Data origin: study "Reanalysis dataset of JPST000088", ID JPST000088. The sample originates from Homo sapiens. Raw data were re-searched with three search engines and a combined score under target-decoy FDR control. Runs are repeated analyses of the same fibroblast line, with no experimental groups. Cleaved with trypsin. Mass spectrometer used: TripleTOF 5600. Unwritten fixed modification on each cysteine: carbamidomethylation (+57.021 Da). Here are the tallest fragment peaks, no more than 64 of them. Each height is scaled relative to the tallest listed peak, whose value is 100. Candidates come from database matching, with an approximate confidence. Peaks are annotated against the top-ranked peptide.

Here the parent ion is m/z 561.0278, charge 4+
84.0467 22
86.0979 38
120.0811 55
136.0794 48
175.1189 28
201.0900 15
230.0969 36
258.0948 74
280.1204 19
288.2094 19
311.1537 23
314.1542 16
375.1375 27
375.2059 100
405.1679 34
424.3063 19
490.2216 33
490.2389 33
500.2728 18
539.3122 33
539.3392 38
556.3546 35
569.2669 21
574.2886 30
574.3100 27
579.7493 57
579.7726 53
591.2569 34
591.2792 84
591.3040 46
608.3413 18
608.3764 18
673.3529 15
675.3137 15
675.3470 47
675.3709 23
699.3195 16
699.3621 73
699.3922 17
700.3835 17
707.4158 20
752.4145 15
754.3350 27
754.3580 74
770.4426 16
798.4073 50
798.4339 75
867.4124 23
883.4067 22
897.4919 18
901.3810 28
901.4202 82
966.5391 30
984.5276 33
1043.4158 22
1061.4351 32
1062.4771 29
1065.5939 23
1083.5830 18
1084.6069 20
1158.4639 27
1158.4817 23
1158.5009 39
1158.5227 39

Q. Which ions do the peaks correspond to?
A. 175.1189 [y1]; 375.2059 [y3]; 490.2216 [y4]; 591.2792 [y5]; 754.3350 [y6]; 901.4202 [y7]; 1061.4351 [y8]; 1158.4817 [y9]; 579.7493 [y9++]; 539.3122 [b5]; 699.3621 [b6]; 798.4073 [b7]; 897.4919 [b8]; 984.5276 [b9]; 1083.5830 [b10]; 883.4067 [y7-H2O]; 1043.4158 [y8-H2O]; 1065.5939 [b10-H2O]; 867.4124 [b15-H2O++]; 120.0811 [imm(F)]

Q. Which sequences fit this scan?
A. {"KPVVDCVVSVPCFYTDAER": "99%"}

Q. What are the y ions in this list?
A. y1, y3, y4, y5, y6, y7, y8 and y9.